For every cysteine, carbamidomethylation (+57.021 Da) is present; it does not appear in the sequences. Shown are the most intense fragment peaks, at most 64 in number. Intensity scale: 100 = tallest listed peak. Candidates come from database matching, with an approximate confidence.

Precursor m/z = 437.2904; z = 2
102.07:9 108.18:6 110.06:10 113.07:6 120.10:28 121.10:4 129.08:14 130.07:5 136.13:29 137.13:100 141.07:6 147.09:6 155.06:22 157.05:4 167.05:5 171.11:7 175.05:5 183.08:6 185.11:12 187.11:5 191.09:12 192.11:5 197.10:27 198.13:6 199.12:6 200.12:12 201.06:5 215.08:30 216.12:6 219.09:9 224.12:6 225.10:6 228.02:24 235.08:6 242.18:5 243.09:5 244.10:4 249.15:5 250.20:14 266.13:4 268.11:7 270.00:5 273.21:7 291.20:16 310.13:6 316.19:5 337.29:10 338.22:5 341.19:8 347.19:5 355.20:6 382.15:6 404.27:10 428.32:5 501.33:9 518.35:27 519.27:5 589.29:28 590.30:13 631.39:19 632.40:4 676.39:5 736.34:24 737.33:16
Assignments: 155.06 y(1) +K(+8) | 291.20 y(2) +K(+8) | 404.27 y(3) +L | 518.35 y(4) +N | 631.39 y(5) +L | 316.19 y(5)(2+) | 243.09 b(2) +EL | 137.13 y(1)-H2O | 273.21 y(2)-H2O | 501.33 y(4)-NH3 | 102.07 a(1) | 215.08 a(2) | 519.27 y(4) isotope | 632.40 y(5) isotope
Best candidate: ELLNLK(+8)K(+8)
ID confidence: secure, 99%
Other candidates: none
Modifications: a heavy SILAC label on K6 and a heavy SILAC label on K7; Chemical formula: C27[13C]12H72N6[15N]4O11; Precursor error: -0.4 ppm; Bond coverage: 5 of 6; Precursor neutral mass: 872.566 Da

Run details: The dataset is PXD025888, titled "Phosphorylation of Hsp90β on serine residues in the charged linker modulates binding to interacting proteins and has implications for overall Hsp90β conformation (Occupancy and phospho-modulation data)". The sample derives from Homo sapiens. Acquisition was done on Orbitrap Fusion. Expect fragment mass errors of up to 0.5 m/z.